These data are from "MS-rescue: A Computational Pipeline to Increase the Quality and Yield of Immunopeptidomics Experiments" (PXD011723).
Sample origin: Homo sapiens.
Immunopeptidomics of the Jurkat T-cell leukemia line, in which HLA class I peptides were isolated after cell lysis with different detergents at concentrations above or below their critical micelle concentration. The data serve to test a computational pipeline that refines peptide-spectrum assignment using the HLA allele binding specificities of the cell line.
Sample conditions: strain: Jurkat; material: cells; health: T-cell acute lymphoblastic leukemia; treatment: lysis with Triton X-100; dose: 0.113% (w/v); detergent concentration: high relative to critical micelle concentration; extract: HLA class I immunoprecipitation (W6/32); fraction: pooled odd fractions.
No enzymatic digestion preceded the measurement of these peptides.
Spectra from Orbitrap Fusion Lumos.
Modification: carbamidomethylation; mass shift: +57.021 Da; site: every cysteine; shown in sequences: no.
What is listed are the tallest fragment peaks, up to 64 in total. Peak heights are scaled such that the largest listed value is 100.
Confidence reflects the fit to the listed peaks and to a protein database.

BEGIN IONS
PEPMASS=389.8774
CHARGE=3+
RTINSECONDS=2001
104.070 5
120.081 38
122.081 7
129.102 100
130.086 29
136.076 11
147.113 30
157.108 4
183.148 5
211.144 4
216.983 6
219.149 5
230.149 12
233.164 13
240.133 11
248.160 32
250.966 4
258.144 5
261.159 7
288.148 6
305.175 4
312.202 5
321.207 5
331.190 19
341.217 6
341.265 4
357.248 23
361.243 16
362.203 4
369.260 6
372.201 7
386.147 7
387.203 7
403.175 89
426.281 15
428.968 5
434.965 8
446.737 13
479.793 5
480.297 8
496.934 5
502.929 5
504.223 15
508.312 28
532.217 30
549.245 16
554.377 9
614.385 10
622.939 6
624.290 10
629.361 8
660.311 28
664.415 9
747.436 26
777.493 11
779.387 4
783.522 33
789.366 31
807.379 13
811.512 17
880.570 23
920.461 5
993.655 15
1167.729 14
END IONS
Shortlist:
1. RMDEKFLTK (0.99)
Modifications: none | Elemental formula: C51H86N14O15S | Theoretical neutral mass: 1166.6118 Da | Error: -1.2 ppm | Matched intensity: 60% | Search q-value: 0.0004 | Organism: Homo sapiens | Order not shown by the fragments: R1-M2
Explained peaks: 120.081 (imm. F); 129.102 (y1-H2O); 130.086 (y1-NH3); 147.113 (y1); 230.149 (y2-H2O); 233.164 (int. FL-CO); 240.133 (int. EK-H2O); 248.160 (y2); 258.144 (int. EK); 261.159 (int. FL); 288.148 (b2); 361.243 (y3); 386.147 (b3-NH3); 403.175 (b3); 504.223 (a4); 508.312 (y4); 532.217 (b4); 660.311 (b5); 747.436 (y6-H2O); 779.387 (a6); 789.366 (b6-H2O); 807.379 (b6); 920.461 (b7)